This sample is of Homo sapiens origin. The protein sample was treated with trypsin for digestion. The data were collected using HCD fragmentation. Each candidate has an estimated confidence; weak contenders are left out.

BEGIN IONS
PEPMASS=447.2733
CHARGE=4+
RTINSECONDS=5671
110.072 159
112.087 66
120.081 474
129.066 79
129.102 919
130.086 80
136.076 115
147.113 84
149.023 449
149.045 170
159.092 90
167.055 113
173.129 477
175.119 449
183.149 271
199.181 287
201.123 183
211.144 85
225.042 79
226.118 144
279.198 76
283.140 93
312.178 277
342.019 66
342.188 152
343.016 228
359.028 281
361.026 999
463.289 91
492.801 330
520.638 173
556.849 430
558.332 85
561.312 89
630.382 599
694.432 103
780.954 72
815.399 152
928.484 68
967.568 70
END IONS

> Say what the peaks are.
{"y1 +R": 175.119, "y4^2+ +LLR": 279.198, "y8^2+": 492.801, "y9^2+ +K": 556.849, "y10^2+ +F": 630.382, "y11^2+ +K": 694.432, "y11^3+": 463.289, "y13^3+ +GD": 520.638, "y14^3+ +L": 558.332, "y8-17": 967.568, "a2": 199.181, "imm(R-17)": 112.087, "imm(F)": 120.081}

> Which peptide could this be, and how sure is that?
#1 LLGDKFKGQLELLRR - firm, 99%

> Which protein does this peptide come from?
Protein-lysine N-trimethyltransferase SMYD5 (SMYD5, Q6GMV2), residues 208 to 222.